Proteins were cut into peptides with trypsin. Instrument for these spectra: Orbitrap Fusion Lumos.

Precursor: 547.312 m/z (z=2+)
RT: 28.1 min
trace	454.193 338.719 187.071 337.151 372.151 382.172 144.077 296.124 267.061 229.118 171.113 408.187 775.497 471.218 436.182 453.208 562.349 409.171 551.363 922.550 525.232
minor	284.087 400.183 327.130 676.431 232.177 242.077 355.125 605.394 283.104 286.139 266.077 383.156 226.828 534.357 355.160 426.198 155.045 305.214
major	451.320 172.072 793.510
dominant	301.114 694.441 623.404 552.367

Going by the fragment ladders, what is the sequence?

Precursor record: m/z 547.312 | charge 2+ | neutral mass 1092.609 Da.

We read the y series from the C-terminus, starting from water plus a proton (19.018):
y1 451.320: +432.302 = K(+304.21)
y2 552.367: +101.047 = T
y3 623.404: +71.037 = A
y4 694.441: +71.037 = A
y5 793.510: +99.069 = V
y6 922.550: +129.040 = E
The gap from the last y ion to the whole peptide (MH+) is 171.07, which corresponds to a gap consistent with G + N

b series | from N-terminus | start H+ (1.007):
b2 172.072: +171.065 = a gap consistent with G + N
b3 301.114: +129.042 = E
b4 400.183: +99.069 = V
b5 471.218: +71.035 = A
MH+ - H2O - last b ion: 604.39 = unidentified residues

Partial sequence: {171.065}EVAATK(+304.21).

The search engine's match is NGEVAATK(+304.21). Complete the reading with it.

NG weighs 171.064, for the gap of 171.065.
The peptide's calculated mass is 1092.610 Da.

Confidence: firm, 99%
Fragment ions: {"451.320": "y1", "552.367": "y2", "623.404": "y3", "694.441": "y4", "793.510": "y5", "922.550": "y6", "172.072": "b2", "301.114": "b3", "400.183": "b4", "471.218": "b5", "534.357": "y2-H2O", "605.394": "y3-H2O", "676.431": "y4-H2O", "338.719": "y4-H2O 2+", "775.497": "y5-H2O", "155.045": "b2-NH3", "283.104": "b3-H2O", "284.087": "b3-NH3", "382.172": "b4-H2O", "383.156": "b4-NH3", "453.208": "b5-H2O", "454.193": "b5-NH3", "525.232": "b6-NH3", "144.077": "a2", "171.113": "internal VA", "187.071": "internal GE", "229.118": "internal EV", "286.139": "internal GEV", "305.214": "tag ion"}